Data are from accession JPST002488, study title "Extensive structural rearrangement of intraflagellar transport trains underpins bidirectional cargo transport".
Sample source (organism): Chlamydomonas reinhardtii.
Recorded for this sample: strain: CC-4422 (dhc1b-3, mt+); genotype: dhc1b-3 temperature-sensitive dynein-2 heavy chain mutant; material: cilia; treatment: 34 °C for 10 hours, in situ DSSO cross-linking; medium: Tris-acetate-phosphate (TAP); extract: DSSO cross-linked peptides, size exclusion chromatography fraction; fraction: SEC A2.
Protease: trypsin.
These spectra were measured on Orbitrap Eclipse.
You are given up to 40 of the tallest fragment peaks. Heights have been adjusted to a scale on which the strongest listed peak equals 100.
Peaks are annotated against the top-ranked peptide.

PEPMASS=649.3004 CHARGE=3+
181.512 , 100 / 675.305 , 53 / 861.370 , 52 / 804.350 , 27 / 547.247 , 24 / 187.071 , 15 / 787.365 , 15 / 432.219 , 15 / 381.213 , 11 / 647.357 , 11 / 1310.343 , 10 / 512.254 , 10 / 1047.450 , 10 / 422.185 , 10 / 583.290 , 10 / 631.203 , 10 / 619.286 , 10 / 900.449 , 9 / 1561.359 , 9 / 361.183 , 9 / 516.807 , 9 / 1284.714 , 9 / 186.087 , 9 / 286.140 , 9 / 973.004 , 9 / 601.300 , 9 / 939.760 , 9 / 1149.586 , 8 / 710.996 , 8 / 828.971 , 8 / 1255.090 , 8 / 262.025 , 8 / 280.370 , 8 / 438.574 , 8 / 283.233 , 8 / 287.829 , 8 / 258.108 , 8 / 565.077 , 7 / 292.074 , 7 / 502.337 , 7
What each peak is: 186.087 -> internal-GQ, 187.071 -> b2, 258.108 -> internal-AAD, 286.140 -> b3, 361.183 -> y3, 381.213 -> b4-H2O, 422.185 -> y9-H2O++, 432.219 -> y4, 512.254 -> b5-H2O, 547.247 -> y5, 583.290 -> b6-H2O, 601.300 -> b6, 675.305 -> y7, 787.365 -> b8, 804.350 -> y8, 861.370 -> y9, 900.449 -> b9
Call: EGVLMAADLGQGEGADAGER - very strong, 99%
Mods: none
Chemical formula: C78H128N24O32S
Calculated monoisotopic mass: 1944.8847 Da
Mass error: -2.7 ppm
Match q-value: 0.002
Neutral mass: 1944.879 Da
Stretches of unproven order: E1-G2, L4-A6, A7-D8, G10-Q11, G14-A15, G18-R20